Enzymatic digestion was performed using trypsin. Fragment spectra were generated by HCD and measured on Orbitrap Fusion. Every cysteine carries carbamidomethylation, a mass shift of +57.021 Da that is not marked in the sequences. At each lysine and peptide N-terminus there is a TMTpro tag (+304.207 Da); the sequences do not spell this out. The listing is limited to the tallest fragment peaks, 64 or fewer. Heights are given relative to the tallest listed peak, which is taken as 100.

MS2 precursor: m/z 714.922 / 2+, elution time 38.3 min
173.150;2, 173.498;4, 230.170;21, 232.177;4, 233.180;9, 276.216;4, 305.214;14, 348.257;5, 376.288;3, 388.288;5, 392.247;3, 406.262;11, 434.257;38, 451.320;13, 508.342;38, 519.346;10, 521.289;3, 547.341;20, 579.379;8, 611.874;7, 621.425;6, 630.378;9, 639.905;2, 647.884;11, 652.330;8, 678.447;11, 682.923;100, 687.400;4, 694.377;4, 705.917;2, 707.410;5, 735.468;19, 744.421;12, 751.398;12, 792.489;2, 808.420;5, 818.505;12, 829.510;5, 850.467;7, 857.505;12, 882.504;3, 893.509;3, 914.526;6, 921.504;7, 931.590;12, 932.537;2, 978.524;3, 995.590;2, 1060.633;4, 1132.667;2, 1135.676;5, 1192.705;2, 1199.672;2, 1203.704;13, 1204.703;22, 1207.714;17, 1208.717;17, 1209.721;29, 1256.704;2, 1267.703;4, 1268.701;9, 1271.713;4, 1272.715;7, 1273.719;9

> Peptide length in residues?
Peptide length = 8 residues.

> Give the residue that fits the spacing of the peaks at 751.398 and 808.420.
It works out to 57.022, which fits glycine (G) (residue mass 57.021).

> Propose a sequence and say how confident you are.
  ELM[+15.9949]GGIGK, almost certain, 99%

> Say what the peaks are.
[(305.21, "tag ion"), (406.26, "a1"), (434.26, "b1"), (451.32, "y1"), (508.34, "y2"), (519.35, "a2"), (547.34, "b2"), (621.43, "y3"), (630.38, "b3-CH4SO"), (678.45, "y4"), (682.92, "p-CH4SO²⁺"), (687.40, "b4-CH4SO"), (694.38, "b3"), (705.92, "p-H2O²⁺"), (735.47, "y5"), (744.42, "b5-CH4SO"), (751.40, "b4"), (808.42, "b5"), (818.51, "y6-CH4SO"), (857.51, "b6-CH4SO"), (882.50, "y6"), (893.51, "a6"), (914.53, "b7-CH4SO"), (921.50, "b6"), (931.59, "y7-CH4SO"), (978.52, "b7"), (995.59, "y7")]

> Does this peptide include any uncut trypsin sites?
None.

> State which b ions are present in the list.
b1, b2, b3, b4, b5, b6 and b7.

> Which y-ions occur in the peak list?
y1, y2, y3, y4, y5, y6 and y7.